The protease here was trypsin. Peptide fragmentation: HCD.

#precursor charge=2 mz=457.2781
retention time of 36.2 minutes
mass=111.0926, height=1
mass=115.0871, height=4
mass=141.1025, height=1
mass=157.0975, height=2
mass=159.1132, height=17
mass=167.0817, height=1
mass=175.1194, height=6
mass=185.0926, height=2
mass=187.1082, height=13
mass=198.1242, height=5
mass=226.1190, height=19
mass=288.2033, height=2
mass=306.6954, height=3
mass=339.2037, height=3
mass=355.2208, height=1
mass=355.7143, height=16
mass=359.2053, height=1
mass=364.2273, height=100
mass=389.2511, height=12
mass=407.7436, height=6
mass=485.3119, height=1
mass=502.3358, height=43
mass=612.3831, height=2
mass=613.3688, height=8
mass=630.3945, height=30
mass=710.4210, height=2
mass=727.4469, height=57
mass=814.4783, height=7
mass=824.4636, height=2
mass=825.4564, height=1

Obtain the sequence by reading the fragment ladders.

From precursor m/z 457.2781 and charge 2+, the neutral mass comes to 912.542 Da.

Reading from the C-terminal end, the y series starts at water plus a proton (19.018):
y1 175.1194: +156.1016 = R
y2 288.2033: +113.0839 = L/I
y3 389.2511: +101.0478 = T
y4 502.3358: +113.0847 = L/I
y5 630.3945: +128.0587 = Q
y6 727.4469: +97.0524 = P
y7 814.4783: +87.0314 = S
Last y ion to MH+: 99.07 = V

The matched peptide reads VSPQLTLR and has a calculated mass of 912.539 Da. The masses do not tell L from I, so that choice is not read from the ladders.

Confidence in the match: 99%
Identified fragments:
mz,ion
364.2273,y6 2+
727.4469,y6
502.3358,y4
630.3945,y5
226.1190,internal PQ
159.1132,a2
355.7143,y6-NH3 2+
187.1082,b2
389.2511,y3
613.3688,y5-NH3
814.4783,y7
407.7436,y7 2+
175.1194,y1
198.1242,internal PQ-CO
339.2037,internal PQL
306.6954,y5-H2O 2+
288.2033,y2
157.0975,internal SP-CO
612.3831,y5-H2O
710.4210,y6-NH3
185.0926,internal SP
167.0817,internal SP-H2O
355.2208,y6-H2O 2+
485.3119,y4-NH3